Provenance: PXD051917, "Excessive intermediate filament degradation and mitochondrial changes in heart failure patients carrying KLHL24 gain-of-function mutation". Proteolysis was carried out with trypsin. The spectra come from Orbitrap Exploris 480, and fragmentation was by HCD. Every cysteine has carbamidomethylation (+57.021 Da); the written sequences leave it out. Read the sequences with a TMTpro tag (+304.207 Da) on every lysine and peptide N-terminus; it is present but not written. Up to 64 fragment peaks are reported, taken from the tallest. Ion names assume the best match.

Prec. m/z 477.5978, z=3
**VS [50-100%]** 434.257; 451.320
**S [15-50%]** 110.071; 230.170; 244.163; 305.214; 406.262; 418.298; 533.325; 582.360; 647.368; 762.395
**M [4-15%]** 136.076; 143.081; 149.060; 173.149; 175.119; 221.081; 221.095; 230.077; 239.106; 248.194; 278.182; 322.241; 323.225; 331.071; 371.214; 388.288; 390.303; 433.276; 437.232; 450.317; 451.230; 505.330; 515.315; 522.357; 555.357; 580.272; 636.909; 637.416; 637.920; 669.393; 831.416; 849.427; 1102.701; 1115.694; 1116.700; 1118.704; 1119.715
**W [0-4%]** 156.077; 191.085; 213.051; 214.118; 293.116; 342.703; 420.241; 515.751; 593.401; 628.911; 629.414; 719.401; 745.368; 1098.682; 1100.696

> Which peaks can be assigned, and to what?
451.32 = y(1), 582.36 = y(2), 669.39 = y(3), 434.26 = b(1), 533.33 = b(2), 647.37 = b(3), 762.40 = b(4), 849.43 = b(5), 515.32 = b(2)-H2O, 745.37 = b(4)-NH3, 831.42 = b(5)-H2O, 406.26 = a(1), 505.33 = a(2), 214.12 = int(VN), 230.08 = int(ND), 305.21 = whole tag

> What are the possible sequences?
EVNDSMK (confidence 99%)

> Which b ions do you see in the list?
b1, b2, b3, b4 and b5.